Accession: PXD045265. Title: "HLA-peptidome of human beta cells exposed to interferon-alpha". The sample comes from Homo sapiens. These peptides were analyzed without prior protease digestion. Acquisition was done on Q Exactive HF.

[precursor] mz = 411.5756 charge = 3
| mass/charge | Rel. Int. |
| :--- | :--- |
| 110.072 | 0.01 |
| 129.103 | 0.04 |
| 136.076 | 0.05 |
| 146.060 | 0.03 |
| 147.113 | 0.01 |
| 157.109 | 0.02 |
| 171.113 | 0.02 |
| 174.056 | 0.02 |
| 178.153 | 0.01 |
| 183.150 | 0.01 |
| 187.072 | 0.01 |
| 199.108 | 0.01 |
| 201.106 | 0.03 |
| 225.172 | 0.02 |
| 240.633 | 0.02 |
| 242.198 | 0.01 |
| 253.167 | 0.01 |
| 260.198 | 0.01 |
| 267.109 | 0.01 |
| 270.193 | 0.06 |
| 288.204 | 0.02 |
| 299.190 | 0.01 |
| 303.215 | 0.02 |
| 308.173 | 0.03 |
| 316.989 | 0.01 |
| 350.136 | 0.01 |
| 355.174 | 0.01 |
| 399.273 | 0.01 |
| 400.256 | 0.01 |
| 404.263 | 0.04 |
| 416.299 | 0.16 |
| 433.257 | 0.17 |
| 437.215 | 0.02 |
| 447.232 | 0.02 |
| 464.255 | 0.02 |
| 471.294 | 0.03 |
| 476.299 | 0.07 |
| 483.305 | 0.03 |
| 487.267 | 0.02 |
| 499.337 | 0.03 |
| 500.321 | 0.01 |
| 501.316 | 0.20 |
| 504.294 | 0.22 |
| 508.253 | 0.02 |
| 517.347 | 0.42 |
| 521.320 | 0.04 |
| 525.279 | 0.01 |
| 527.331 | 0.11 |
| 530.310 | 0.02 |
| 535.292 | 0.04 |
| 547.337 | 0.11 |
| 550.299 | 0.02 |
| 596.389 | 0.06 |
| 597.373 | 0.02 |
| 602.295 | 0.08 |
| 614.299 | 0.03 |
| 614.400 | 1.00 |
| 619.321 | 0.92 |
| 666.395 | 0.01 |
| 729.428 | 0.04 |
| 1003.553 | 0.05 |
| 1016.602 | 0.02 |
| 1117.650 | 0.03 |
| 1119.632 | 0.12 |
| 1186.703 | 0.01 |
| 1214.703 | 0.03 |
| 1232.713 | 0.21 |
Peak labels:
m/z 288.20: y2 +RL
m/z 416.30: y3 +K
m/z 517.35: y4 +T
m/z 614.40: y5 +P
m/z 729.43: y6 +D
m/z 270.19: b2 +RI
m/z 433.26: b3 +Y
m/z 504.29: b4 +A
m/z 619.32: b5 +D
m/z 399.27: y3-NH3
m/z 499.34: y4-H2O
m/z 500.32: y4-NH3
m/z 596.39: y5-H2O
m/z 597.37: y5-NH3
m/z 299.19: y5-NH3 2+
m/z 253.17: b2-NH3
m/z 487.27: b4-NH3
m/z 602.30: b5-NH3
m/z 464.26: b8-H2O 2+
m/z 242.20: a2
m/z 476.30: a4
m/z 1232.71: precursor
m/z 171.11: internal PT-CO
m/z 187.07: internal AD
m/z 199.11: internal PT
m/z 350.14: internal YAD
m/z 483.31: internal PTKR
m/z 136.08: imm(Y)
Hits:
- RIYADPTKRL, probability 99%
Modifications: none
Calculated monoisotopic mass: 1231.7037 Da
Precursor mass error: +1.0 ppm
Bond coverage: 7 of 9
Protein: General transcription factor 3C polypeptide 5 (GTF3C5, Q9Y5Q8)
Position in protein: 51-60
Neutral mass: 1231.705 Da
Order taken from the database: R1-I2, R9-L10